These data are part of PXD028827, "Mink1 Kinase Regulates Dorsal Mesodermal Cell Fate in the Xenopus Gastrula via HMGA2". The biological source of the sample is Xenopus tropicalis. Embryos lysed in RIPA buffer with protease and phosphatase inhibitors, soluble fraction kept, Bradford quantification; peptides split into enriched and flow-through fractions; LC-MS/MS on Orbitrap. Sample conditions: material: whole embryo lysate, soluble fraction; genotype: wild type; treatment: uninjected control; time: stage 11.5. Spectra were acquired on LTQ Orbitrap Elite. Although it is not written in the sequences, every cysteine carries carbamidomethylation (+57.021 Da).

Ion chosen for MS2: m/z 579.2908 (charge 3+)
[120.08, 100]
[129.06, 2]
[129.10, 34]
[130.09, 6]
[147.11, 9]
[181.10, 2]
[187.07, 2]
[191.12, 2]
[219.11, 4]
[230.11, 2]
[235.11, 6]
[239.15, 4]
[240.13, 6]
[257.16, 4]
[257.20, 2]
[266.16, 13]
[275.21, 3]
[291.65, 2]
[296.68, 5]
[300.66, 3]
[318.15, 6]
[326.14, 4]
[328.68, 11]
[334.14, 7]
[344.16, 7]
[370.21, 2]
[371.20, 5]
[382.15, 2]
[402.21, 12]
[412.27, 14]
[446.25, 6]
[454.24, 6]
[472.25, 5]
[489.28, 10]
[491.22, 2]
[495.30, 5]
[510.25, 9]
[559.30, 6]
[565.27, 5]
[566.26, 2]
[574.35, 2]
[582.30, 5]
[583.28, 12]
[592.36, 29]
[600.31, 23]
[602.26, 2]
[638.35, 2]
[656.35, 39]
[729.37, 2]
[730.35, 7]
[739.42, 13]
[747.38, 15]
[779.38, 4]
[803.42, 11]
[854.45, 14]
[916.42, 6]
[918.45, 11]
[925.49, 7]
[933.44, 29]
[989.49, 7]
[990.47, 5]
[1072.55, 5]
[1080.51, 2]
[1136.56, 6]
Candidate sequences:
1) KQNTQFADFPM(+15.99)HKK 99%
Matched intensity: 91% | Backbone bonds with an ion: 12 of 13 | Measured neutral mass: 1734.851 Da
Ions assigned: 120.08 b(2)-H2O^2 | 129.10 y(1)-H2O | 130.09 y(1)-NH3 | 147.11 y(1) | 187.07 internal AD | 191.12 internal FA-CO | 219.11 internal FA | 230.11 internal TQ | 239.15 b(2)-H2O | 240.13 b(2)-NH3 | 257.16 b(2) | 257.20 y(2)-H2O | 266.16 internal HK | 275.21 y(2) | 291.65 b(5)-H2O^2 | 296.68 y(5)-CH4SO^2 | 300.66 b(5)^2 | 326.14 internal QNT-H2O | 328.68 y(5)^2 | 334.14 internal FAD | 344.16 internal QNT | 370.21 y(6)-CH4SO^2 | 371.20 b(3) | 382.15 internal PM(+15.99)H | 402.21 y(6)^2 | 412.27 y(3) | 454.24 b(4)-H2O | 472.25 b(4) | 491.22 internal NTQF | 495.30 y(4)-CH4SO | 510.25 internal PM(+15.99)HK | 559.30 y(4) | 582.30 b(5)-H2O | 583.28 b(5)-NH3 | 592.36 y(5)-CH4SO | 600.31 b(5) | 656.35 y(5) | 729.37 b(6)-H2O | 730.35 b(6)-NH3 | 739.42 y(6)-CH4SO | 747.38 b(6) | 803.42 y(6) | 854.45 y(7)-CH4SO | 916.42 b(8)-NH3 | 918.45 y(7) | 925.49 y(8)-CH4SO | 933.44 b(8) | 989.49 y(8) | 1072.55 y(9)-CH4SO | 1080.51 b(9) | 1136.56 y(9)